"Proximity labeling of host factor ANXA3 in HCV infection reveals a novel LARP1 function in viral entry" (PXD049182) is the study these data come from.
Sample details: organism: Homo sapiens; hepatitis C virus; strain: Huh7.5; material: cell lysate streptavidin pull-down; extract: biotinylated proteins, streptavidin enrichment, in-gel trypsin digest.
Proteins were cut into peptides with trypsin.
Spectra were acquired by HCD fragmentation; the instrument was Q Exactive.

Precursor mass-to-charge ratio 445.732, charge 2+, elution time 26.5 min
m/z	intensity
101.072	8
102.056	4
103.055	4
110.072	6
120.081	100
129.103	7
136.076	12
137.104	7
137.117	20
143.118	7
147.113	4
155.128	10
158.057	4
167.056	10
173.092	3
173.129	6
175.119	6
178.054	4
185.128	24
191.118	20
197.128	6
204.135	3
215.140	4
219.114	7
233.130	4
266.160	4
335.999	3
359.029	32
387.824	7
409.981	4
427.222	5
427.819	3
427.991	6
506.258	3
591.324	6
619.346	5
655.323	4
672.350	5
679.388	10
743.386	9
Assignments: imm Q (101.07); imm E (102.06); imm F (120.08); y1-H2O (137.12); y1 (155.13); a2 (191.12); b2 (219.11); y2-H2O (266.16); y5-NH3 (655.32); y5 (672.35); y6-CH4SO (679.39); y6 (743.39)
Peptide: FAQM(ox)LEK(+8)
Confidence: 50%